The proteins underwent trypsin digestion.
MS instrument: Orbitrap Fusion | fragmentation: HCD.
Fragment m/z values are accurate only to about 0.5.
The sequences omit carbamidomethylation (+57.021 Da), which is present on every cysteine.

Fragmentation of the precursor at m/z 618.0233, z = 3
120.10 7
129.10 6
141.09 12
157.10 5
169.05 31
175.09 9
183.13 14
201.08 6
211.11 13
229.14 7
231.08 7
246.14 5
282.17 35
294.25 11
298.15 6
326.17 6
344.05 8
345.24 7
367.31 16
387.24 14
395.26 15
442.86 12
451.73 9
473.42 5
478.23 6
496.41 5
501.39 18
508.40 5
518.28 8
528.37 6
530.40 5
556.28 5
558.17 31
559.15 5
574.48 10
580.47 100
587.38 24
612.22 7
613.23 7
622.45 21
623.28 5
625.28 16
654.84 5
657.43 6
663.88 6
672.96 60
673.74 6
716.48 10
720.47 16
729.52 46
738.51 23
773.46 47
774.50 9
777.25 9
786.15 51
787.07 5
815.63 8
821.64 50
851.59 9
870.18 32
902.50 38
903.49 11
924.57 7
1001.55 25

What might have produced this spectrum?
IPALLTEIVEGEGGKVAR
Estimated confidence: 0.99

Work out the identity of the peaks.
| m/z | ion |
|---|---|
| 175.09 | y1+ |
| 246.14 | y2+ |
| 473.42 | y4+ |
| 530.40 | y5+ |
| 587.38 | y6+ |
| 294.25 | y6++ |
| 716.48 | y7+ |
| 773.46 | y8+ |
| 387.24 | y8++ |
| 902.50 | y9+ |
| 451.73 | y9++ |
| 1001.55 | y10+ |
| 501.39 | y10++ |
| 558.17 | y11++ |
| 622.45 | y12++ |
| 672.96 | y13++ |
| 729.52 | y14++ |
| 786.15 | y15++ |
| 821.64 | y16++ |
| 870.18 | y17++ |
| 580.47 | y17+++ |
| 211.11 | b2+ |
| 282.17 | b3+ |
| 395.26 | b4+ |
| 508.40 | b5+ |
| 738.51 | b7+ |
| 851.59 | b8+ |
| 157.10 | y1-H2O+ |
| 229.14 | y2-NH3+ |
| 663.88 | y13-H2O++ |
| 183.13 | a2+ |
| 367.31 | a4+ |
| 720.47 | b7-H2O+ or y14-H2O++ |
| 774.50 | y8+ isotope |
| 903.49 | y9+ isotope |